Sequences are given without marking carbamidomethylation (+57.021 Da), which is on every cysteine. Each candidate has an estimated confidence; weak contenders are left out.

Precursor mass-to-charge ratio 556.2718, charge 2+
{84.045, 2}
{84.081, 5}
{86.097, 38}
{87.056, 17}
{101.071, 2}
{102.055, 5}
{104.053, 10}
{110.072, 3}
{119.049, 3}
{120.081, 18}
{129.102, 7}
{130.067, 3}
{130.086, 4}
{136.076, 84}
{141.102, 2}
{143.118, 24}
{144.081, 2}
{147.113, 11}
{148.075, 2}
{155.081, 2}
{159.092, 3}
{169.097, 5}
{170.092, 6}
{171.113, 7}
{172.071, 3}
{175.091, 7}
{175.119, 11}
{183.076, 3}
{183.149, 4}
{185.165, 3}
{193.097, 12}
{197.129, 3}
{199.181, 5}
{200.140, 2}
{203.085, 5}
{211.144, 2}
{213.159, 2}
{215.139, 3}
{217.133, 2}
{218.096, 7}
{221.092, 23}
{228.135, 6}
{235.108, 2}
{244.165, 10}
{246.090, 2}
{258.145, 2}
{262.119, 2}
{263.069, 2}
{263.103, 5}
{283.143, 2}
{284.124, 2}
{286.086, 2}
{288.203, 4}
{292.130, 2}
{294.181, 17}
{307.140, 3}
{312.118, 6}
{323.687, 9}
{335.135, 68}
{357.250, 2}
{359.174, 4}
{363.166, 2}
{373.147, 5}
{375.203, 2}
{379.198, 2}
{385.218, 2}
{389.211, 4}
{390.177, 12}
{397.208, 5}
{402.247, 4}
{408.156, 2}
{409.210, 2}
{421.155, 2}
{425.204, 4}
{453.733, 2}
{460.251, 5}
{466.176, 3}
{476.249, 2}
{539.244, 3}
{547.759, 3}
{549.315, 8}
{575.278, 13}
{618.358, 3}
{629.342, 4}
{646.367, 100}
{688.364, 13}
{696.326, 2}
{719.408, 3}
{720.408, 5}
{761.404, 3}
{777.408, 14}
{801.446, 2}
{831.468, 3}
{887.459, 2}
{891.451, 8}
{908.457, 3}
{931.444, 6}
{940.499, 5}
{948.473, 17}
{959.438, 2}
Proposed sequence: YGNMPFNLR - 99%
Mods: none | Explained intensity: 63% | Bond coverage: 8 of 8 | From protein: Peptidase M24 domain-containing protein (PSYICH_LOCUS6878, A0A9P0GDS9) | Location: 272-280
Ion assignments: 175.119 (y1 +R) | 288.203 (y2 +L) | 402.247 (y3 +N) | 549.315 (y4 +F) | 646.367 (y5 +P) | 323.687 (y5++) | 777.408 (y6 +M) | 389.211 (y6++) | 891.451 (y7 +N) | 948.473 (y8 +G) | 221.092 (b2 +YG) | 335.135 (b3 +N) | 466.176 (b4 +M) | 385.218 (y3-NH3) | 629.342 (y5-NH3) | 931.444 (y8-NH3) | 203.085 (b2-H2O) | 193.097 (a2) | 307.140 (a3) | 547.759 (precursor-NH3++) | 172.071 (GN internal) | 200.140 (NL-CO internal) | 218.096 (NM-CO internal) | 228.135 (NL internal) | 246.090 (NM internal) | 262.119 (FN internal) | 359.174 (PFN internal) | 375.203 (FNL internal) | 86.097 (Imm-L/I) | 87.056 (Imm-N) | 104.053 (Imm-M) | 120.081 (Imm-F) | 136.076 (Imm-Y)

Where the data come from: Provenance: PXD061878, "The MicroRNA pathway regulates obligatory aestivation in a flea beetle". This sample is of Psylliodes chrysocephalus origin. Protease used: trypsin. Mass spectrometer Q Exactive, fragmentation HCD.